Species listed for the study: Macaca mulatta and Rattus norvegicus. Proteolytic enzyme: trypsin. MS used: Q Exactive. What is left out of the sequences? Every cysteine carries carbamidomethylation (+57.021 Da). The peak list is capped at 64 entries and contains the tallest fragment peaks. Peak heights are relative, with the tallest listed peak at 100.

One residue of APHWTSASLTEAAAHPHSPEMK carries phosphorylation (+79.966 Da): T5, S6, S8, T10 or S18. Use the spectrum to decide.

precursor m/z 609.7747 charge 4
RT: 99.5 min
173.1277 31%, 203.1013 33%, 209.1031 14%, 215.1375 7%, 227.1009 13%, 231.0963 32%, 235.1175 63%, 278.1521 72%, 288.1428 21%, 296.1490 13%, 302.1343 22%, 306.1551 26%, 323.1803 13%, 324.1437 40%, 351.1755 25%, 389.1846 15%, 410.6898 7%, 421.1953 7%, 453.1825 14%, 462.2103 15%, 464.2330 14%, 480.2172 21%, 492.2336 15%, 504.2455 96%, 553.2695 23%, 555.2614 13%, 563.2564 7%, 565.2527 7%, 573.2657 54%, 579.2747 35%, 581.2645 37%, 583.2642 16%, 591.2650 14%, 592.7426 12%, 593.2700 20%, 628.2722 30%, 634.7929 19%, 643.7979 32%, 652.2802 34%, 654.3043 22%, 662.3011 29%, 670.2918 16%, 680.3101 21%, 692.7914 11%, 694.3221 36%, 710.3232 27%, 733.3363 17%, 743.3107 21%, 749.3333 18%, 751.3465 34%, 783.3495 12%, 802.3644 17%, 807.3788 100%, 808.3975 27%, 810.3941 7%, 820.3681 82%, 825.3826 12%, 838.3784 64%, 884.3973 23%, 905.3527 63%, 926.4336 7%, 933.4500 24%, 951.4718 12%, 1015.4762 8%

S18 carries the modification: APHWTSASLTEAAAHPHS[Phospho]PEMK. On the basis of y(7)^2+ at 453.1825, y(11)^2+ at 628.2722 and y(7) at 905.3527, the site that fits is S18, not T10. Localization to S18 is in line with y(11)^2+ at 628.2722, b(8) at 838.3784 and y(7) at 905.3527; localization to S8 is not. The fragment evidence, y(11)^2+ at 628.2722, b(8) at 838.3784 and y(7) at 905.3527, agrees with S18 but not with S6.

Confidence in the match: 0.99
Ion assignments: 278.1521 y(2), 504.2455 y(4), 905.3527 y(7), 453.1825 y(7)^2+, 592.7426 y(10)^2+, 628.2722 y(11)^2+, 692.7914 y(12)^2+, 743.3107 y(13)^2+, 306.1551 b(3), 492.2336 b(4), 680.3101 b(6), 751.3465 b(7), 838.3784 b(8), 951.4718 b(9), 389.1846 y(3)-18, 573.2657 y(5)-98, 710.3232 y(6)-98, 807.3788 y(7)-98, 1015.4762 y(9)-98, 579.2747 y(11)-98^2+, 643.7979 y(12)-98^2+, 694.3221 y(13)-98^2+, 288.1428 b(3)-18, 662.3011 b(6)-18, 733.3363 b(7)-18, 820.3681 b(8)-18, 410.6898 b(8)-18^2+, 933.4500 b(9)-18, 203.1013 TE-28 internal, 209.1031 AH internal, 215.1375 LT internal, 227.1009 PE internal, 231.0963 TE internal, 235.1175 PH internal, 296.1490 HW-28 internal, 302.1343 TEA internal, 324.1437 HW internal, 351.1755 AAAH internal, 421.1953 PHW internal